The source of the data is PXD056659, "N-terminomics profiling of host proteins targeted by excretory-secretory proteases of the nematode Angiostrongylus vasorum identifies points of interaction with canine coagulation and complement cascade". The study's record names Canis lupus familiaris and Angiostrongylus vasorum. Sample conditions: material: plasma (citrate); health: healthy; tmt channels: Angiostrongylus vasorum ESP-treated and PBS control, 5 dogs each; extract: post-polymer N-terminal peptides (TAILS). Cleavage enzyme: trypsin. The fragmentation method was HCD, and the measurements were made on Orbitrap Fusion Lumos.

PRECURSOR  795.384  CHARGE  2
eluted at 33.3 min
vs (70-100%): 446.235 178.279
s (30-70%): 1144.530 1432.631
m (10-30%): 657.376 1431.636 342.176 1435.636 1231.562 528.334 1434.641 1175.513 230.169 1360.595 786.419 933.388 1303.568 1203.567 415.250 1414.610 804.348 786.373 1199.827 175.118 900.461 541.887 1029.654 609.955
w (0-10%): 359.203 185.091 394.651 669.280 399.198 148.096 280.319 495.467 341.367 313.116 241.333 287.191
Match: [TMT6plex]-GQLEEGGEDSPSR
Match confidence: near certain, 99%
Modifications: a TMT 6/10/11-plex tag on the N-terminus
Molecular formula: C61[13C]4H105N18[15N]O27
Monoisotopic mass: 1588.7532 Da
Explained intensity: 56%
Cleavages seen: 9 of 12
Protein match: Serpin family D member 1 (SERPIND1, A0A8I3PPY1)
Neutral mass: 1588.753 Da
Peptide ends: one end was not made by the enzyme
Matched peaks:
- 175.118: y1
- 185.091: int(SP)
- 230.169: tag ion
- 287.191: b1
- 342.176: y3-NH3
- 359.203: y3
- 415.250: b2
- 446.235: y4
- 528.334: b3
- 657.376: b4
- 786.373: precursor-H2O^2
- 786.419: b5
- 804.348: y8
- 900.461: b7
- 933.388: y9
- 1144.530: b9
- 1175.513: y11
- 1203.567: a10
- 1231.562: b10
- 1303.568: y12